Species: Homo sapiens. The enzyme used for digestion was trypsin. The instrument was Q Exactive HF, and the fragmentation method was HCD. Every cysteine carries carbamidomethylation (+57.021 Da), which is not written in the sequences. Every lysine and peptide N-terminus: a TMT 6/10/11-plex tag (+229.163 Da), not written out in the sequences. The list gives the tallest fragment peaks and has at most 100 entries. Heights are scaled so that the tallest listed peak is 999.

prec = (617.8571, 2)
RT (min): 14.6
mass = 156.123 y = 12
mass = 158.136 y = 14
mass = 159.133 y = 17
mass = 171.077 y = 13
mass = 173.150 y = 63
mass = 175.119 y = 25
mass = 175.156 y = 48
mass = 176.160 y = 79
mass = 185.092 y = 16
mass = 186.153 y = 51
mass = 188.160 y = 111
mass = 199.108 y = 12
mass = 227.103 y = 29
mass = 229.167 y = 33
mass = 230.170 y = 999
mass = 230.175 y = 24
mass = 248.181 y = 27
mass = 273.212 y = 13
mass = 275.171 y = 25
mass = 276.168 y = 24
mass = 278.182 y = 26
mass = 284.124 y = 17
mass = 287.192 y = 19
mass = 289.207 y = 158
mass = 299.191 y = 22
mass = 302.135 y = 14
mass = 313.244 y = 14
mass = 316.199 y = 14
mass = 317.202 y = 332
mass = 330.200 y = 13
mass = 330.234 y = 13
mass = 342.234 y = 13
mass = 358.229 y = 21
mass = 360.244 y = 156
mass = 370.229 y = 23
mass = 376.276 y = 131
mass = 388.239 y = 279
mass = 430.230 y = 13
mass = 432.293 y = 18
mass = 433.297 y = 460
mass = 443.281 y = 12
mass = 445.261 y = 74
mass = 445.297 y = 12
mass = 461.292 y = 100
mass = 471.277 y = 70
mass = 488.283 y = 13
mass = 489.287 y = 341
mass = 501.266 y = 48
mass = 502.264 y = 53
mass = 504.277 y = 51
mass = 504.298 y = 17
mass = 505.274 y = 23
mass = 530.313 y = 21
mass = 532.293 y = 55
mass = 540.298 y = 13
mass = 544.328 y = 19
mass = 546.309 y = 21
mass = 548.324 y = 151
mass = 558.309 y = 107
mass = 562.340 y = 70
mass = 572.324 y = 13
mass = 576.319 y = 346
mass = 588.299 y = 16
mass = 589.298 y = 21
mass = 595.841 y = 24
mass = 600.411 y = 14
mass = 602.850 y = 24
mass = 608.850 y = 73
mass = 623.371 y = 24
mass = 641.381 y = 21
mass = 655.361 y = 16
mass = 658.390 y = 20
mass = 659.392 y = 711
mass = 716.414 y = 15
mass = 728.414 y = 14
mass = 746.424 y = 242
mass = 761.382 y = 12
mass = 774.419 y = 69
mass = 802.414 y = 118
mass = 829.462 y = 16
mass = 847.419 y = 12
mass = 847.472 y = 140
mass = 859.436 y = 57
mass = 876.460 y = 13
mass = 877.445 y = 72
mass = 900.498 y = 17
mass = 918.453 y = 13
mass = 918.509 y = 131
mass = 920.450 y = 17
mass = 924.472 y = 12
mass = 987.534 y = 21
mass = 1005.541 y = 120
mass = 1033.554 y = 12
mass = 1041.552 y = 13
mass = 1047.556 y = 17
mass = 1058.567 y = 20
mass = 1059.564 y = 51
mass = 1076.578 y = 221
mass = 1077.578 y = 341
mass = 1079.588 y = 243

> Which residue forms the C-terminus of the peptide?
K, lysine.

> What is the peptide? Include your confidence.
#1 SATSPEGK - secure

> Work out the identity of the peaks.
376.276 y1 | 433.297 y2 | 562.340 y3 | 659.392 y4 | 330.200 y4^2+ | 746.424 y5 | 847.472 y6 | 918.509 y7 | 317.202 b1 | 388.239 b2 | 489.287 b3 | 576.319 b4 | 802.414 b6 | 859.436 b7 | 544.328 y3-18 | 641.381 y4-18 | 728.414 y5-18 | 829.462 y6-18 | 900.498 y7-18 | 370.229 b2-18 | 471.277 b3-18 | 558.309 b4-18 | 655.361 b5-18 | 289.207 a1 | 360.244 a2 | 461.292 a3 | 548.324 a4 | 774.419 a6 | 608.850 p-18^2+ | 185.092 int(SP) | 199.108 int(PE-28) | 227.103 int(PE) | 284.124 int(PEG) | 230.170 intact tag

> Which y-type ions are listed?
y1, y2, y3, y4, y5, y6 and y7.

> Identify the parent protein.
Elongation factor 2 (EEF2, P13639), residues 276 to 283.

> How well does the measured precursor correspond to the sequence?
By calculation the m/z is 617.8558, which means an error of +2.1 ppm.